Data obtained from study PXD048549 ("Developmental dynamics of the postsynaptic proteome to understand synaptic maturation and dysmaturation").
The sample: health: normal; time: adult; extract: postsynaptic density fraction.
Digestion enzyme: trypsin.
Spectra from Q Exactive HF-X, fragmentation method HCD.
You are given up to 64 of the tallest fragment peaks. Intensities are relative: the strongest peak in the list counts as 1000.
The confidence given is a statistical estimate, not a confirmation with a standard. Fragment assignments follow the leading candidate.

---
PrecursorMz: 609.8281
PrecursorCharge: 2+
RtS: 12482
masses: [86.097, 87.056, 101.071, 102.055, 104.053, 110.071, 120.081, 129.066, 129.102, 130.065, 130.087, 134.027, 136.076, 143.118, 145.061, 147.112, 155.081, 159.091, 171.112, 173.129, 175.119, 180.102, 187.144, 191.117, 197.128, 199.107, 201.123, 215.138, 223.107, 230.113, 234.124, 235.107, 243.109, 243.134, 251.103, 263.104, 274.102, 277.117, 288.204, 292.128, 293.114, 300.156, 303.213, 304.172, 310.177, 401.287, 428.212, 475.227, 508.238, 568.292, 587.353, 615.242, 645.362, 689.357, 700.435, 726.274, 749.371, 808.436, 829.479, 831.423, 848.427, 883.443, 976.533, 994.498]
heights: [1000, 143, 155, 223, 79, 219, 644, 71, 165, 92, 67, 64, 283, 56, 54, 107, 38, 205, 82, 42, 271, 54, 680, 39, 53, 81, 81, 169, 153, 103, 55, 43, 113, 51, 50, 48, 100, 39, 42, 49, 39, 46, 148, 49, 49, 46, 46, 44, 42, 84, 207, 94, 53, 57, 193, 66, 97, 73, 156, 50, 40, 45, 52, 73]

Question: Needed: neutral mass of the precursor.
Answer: It comes to 1217.642 Da, via (m/z − 1.00728) × 2.

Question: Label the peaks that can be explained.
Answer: L/I immonium 86.10; N immonium 87.06; a2 101.07; E immonium 102.06; F immonium 120.08; b2 129.07; y1 175.12; b3 243.11; y2 288.20; int. ELG 300.16; y3 401.29; y5 587.35; y6 700.44; y7 829.48; y8 976.53

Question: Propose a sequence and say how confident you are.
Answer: AGNFELGELIR (confidence 0.99)